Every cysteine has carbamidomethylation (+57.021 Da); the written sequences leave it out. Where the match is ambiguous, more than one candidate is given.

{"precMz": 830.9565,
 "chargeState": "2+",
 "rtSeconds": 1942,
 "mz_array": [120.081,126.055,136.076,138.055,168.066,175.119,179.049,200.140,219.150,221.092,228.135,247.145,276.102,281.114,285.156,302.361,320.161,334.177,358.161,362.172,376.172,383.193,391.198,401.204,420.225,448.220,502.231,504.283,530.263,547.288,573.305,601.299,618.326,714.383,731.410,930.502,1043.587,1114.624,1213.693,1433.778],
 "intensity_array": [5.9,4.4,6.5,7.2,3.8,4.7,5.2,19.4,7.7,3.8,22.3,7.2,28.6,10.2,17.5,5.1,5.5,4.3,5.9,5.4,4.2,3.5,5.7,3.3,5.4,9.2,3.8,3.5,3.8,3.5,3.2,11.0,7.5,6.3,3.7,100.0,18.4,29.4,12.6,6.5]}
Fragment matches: 175.119 y1, 930.502 y10, 1043.587 y11, 1114.624 y12, 1213.693 y13, 1433.778 y15, 228.135 b2, 285.156 b3, 448.220 b4, 547.288 b5, 618.326 b6, 731.410 b7, 530.263 b5-NH3, 601.299 b6-NH3, 714.383 b7-NH3, 200.140 a2, 420.225 a4, 221.092 internal GY, 320.161 internal GYV, 334.177 internal IGY, 391.198 internal GYVA, 136.076 imm(Y)
Assignment: NIGYVALPTGSSGAVVR, 90%
Modifications: none
Mass error: +2.4 ppm
Intensity explained: 72%
Measured neutral mass: 1659.898 Da
Order not shown by the fragments: N1-I2, P8-V16

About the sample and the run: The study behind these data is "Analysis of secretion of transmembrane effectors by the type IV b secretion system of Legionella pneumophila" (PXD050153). Organism: Legionella pneumophila. Digestion enzyme: trypsin. Instrument and fragmentation method: Q Exactive, HCD.